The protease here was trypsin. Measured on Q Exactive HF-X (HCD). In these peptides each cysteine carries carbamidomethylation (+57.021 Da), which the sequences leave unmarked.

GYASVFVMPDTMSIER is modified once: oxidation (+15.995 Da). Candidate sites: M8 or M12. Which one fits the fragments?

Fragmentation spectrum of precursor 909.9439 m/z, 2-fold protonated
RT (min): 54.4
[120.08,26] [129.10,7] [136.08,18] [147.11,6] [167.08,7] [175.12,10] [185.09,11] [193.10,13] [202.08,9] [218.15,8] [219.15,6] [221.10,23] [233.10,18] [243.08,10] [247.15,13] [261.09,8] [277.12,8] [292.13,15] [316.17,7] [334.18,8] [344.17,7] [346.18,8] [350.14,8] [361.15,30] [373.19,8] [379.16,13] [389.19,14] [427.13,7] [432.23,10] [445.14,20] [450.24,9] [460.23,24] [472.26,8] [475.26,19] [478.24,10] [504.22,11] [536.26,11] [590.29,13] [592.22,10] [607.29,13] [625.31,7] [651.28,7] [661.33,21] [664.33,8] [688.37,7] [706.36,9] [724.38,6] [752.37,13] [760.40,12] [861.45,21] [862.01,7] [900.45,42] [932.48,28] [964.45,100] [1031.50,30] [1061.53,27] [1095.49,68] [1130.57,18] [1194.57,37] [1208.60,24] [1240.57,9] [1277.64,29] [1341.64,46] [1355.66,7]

Fits M12, not M8: y6 at 752.37 and y8 at 964.45. The site of modification is M12; the peptide is GYASVFVMPDTM(+15.99)SIER.

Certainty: 90%
Fragment ions:
120.08  F immonium
136.08  Y immonium
175.12  y1
193.10  a2
219.15  internal-VF-CO
221.10  b2
247.15  internal-VF
292.13  b3
316.17  internal-SVF-H2O
334.18  internal-SVF
361.15  b4-H2O
379.16  b4
450.24  a5
460.23  b5-H2O
478.24  b5
607.29  b6-H2O
625.31  b6
688.37  y6-CH4SO
706.36  b7-H2O
724.38  b7
752.37  y6
900.45  y8-CH4SO
964.45  y8
1031.50  y9-CH4SO
1095.49  y9
1130.57  y10-CH4SO
1194.57  y10
1277.64  y11-CH4SO
1341.64  y11